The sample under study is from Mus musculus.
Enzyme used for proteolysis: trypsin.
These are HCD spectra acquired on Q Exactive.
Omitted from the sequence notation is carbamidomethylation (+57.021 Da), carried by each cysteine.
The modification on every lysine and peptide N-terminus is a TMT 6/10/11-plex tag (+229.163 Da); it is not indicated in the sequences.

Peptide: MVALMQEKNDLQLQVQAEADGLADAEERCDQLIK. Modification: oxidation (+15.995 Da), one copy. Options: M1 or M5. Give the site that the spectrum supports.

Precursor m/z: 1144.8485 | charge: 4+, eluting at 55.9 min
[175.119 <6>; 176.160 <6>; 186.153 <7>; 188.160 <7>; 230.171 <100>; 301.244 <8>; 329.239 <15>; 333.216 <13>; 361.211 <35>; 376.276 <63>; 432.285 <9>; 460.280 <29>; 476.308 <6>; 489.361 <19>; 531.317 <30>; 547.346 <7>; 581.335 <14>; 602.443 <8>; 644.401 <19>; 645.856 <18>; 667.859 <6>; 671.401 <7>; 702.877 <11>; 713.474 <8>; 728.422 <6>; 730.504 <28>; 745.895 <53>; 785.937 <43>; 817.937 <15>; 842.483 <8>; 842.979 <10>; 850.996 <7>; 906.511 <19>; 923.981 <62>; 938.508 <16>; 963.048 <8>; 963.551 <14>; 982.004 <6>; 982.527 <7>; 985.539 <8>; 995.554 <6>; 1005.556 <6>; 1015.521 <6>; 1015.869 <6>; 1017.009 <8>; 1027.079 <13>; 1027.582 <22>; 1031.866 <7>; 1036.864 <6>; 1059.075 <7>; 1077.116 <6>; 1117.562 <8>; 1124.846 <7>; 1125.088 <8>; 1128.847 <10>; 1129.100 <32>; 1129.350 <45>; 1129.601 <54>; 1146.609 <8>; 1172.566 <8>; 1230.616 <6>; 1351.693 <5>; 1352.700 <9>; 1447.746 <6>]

Localization to M5 is in line with b1 at 361.211, b2 at 460.280 and b3 at 531.317; localization to M1 is not. Answer: M5 (MVALM(ox)QEKNDLQLQVQAEADGLADAEERCDQLIK).

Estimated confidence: 99%
Matched peaks: y1 (376.28); y2 (489.36); y3 (602.44); y4 (730.50); y6 (1005.56); y7++ (581.34); y8++ (645.86); y10++ (745.90); y14++ (923.98); y16++ (1017.01); y20++ (1230.62); b1 (361.21); b2 (460.28); b3 (531.32); b4 (644.40); b10++ (817.94); b12++ (938.51); b14++ (1059.08); y4-NH3 (713.47); y19-NH3++ (1172.57); a1 (333.22); a2 (432.29); parent-CH4SO++++ (1128.85); cleaved tag (230.17); parent-CH4SO++++ isotope (1129.10); parent-CH4SO++++ 2nd isotope (1129.35); parent-CH4SO++++ 3rd isotope (1129.60)